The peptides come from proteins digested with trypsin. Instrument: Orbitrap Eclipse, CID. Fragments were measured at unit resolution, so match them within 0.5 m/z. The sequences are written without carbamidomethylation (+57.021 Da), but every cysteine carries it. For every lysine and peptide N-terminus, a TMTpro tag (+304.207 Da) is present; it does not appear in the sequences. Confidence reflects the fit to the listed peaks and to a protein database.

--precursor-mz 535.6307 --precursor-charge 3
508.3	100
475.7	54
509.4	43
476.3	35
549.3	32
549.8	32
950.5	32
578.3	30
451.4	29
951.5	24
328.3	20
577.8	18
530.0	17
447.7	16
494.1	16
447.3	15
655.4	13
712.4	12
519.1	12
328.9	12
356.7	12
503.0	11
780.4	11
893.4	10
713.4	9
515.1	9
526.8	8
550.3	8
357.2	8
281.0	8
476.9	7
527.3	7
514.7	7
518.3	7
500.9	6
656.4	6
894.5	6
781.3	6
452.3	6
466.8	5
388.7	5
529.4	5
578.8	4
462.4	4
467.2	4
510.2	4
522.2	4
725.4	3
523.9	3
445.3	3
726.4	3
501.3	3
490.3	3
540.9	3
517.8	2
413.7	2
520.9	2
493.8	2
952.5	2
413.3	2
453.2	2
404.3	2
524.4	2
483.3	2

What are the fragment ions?
y1 +K (451.4), y2 +G (508.3), y3 +F (655.4), y3^2 (328.3), y4 +G (712.4), y4^2 (356.7), y5^2 +L (413.3), b5 (780.4), b6 +L (893.4), b6^2 (447.7), b7 +G (950.5), b7^2 (475.7), b8^2 +F (549.3), b9^2 +G (577.8), y2-H2O (490.3), p-H2O^3 (530.0), y1+i (452.3), y2+i (509.4), y3+i (656.4), b5+i (781.3), b6+i (894.5), b7+i (951.5)

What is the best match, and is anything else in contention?
GSDTDLGFGK
Estimated confidence: secure, 99%

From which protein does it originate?
Penicillin amidase (KY5_7669c, A0A291QME1), residues 392 to 401.

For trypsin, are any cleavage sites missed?
Zero missed sites.

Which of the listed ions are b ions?
b5, b6, b7, b8 and b9.